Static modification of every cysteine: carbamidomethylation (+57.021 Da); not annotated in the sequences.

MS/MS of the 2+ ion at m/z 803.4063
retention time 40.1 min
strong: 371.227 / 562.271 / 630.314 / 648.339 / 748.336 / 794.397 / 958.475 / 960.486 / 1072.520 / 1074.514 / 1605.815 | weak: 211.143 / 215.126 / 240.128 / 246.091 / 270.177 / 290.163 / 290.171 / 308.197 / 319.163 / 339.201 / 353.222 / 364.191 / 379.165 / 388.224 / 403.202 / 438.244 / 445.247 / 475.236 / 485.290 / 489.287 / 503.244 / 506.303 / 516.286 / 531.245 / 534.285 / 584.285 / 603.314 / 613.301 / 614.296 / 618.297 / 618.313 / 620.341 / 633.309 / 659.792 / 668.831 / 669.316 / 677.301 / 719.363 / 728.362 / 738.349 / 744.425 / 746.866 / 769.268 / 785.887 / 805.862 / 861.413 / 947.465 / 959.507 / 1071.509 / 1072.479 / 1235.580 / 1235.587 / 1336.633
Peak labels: 475.24 is y3 +WNR; 562.27 is y4 +S; 677.30 is y5 +D; 748.34 is y6 +A; 861.41 is y7 +L; 958.48 is y8 +P; 1072.52 is y9 +N; 1235.58 is y10 +Y; 618.30 is y10²⁺; 1336.63 is y11 +T; 668.83 is y11²⁺; 746.87 is y13²⁺ +GV; 270.18 is b3 +LGV; 371.23 is b4 +T; 534.29 is b5 +Y; 648.34 is b6 +N; 738.35 is y13-NH3²⁺; 353.22 is b4-H2O; 516.29 is b5-H2O; 630.31 is b6-H2O; 728.36 is b7-NH3; 620.34 is a6; 794.40 is p-H2O²⁺; 211.14 is int. PL; 379.17 is int. TYN
Best candidate: LGVTYNPLADSWNR (0.99)
Mods: none; Formula: C72H108N20O22; Monoisotopic mass: 1604.7947 Da; Mass error: +2.1 ppm; Explained intensity: 59%; Bonds covered: 10 of 13; Protein: Ubiquinone biosynthesis O-methyltransferase (ubiG, Q2YLN5); Protein positions: 219-232; Taxon: Brucella abortus; Measured neutral mass: 1604.798 Da; Order not shown by the fragments: G2-V3, W12-R14

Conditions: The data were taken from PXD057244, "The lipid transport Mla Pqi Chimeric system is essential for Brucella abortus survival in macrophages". Origin (species): Brucella abortus. The proteins had been digested by trypsin. The spectra were recorded on timsTOF Pro.